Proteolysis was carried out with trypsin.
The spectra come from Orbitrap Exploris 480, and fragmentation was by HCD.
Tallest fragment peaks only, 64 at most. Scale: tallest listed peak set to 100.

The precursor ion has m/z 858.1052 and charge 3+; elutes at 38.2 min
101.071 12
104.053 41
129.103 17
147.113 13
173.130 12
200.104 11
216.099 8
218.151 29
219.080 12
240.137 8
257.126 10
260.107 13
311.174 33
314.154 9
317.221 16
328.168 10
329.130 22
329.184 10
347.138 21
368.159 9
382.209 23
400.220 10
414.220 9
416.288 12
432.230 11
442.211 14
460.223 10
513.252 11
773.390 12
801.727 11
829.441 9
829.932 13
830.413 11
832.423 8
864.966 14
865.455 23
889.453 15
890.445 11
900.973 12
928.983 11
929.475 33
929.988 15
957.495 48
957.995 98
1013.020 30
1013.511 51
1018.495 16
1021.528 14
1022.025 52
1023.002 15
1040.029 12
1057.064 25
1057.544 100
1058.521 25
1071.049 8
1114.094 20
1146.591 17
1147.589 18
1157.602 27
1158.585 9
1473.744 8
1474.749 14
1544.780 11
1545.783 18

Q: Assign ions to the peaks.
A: 101.071 a2, 104.053 imm. M, 129.103 y1-H2O, 147.113 y1, 200.104 internal-GAA, 218.151 y2, 257.126 internal-AQG, 260.107 b3, 317.221 y3, 329.130 b4-H2O, 347.138 b4, 400.220 internal-SLAQ, 416.288 y4, 432.230 a5, 442.211 b5-H2O, 460.223 b5, 513.252 b6-H2O, 829.441 y15++, 832.423 y7, 864.966 y16++, 889.453 y8, 928.983 y18++, 957.495 y19++, 957.995 y19++ isotope, 1013.020 y20-NH3++, 1018.495 y9, 1021.528 y20++, 1146.591 y10, 1147.589 y10 isotope, 1473.744 y13, 1474.749 y13 isotope, 1544.780 y14, 1545.783 y14 isotope

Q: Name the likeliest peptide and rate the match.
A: GAMSLAQGGAALANNVKEGWDDVVAK, probability 0.99